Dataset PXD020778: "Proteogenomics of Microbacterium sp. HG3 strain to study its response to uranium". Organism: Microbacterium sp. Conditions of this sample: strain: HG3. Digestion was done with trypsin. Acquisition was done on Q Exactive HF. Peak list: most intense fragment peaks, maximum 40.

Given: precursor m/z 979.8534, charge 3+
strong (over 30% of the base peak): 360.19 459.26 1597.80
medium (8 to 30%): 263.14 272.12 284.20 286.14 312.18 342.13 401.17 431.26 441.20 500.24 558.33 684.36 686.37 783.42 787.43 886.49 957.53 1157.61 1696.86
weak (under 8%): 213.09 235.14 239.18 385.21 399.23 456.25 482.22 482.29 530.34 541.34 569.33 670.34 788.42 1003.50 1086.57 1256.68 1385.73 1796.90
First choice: AIVGDLDVPVYVVPDEVAEAVTGFAVHR
Confidence in the match: 99%
Modifications: none | Share of listed intensity explained: 86% | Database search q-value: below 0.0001 | Residues whose order the peaks leave open: A1-V3, G4-D5, P9-V12, P14-D15, G23-F24, A25-V26, H27-R28
Ions assigned: 312.18 [y2 +HR], 482.29 [y4 +AV], 686.37 [y6 +GF], 787.43 [y7 +T], 886.49 [y8 +V], 957.53 [y9 +A], 1086.57 [y10 +E], 1157.61 [y11 +A], 1256.68 [y12 +V], 1385.73 [y13 +E], 1597.80 [y15 +PD], 1696.86 [y16 +V], 284.20 [b3 +AIV], 456.25 [b5 +GD], 569.33 [b6 +L], 684.36 [b7 +D], 783.42 [b8 +V], 385.21 [y7-H2O 2+], 541.34 [a6], 213.09 [int(PD)], 235.14 [int(VY-CO)], 263.14 [int(VY)], 272.12 [int(VGD)], 286.14 [int(GDL)], 342.13 [int(PDE)], 360.19 [int(PVY)], 401.17 [int(GDLD)], 441.20 [int(VPDE)], 459.26 [int(VPVY)], 558.33 [int(PVYVV)]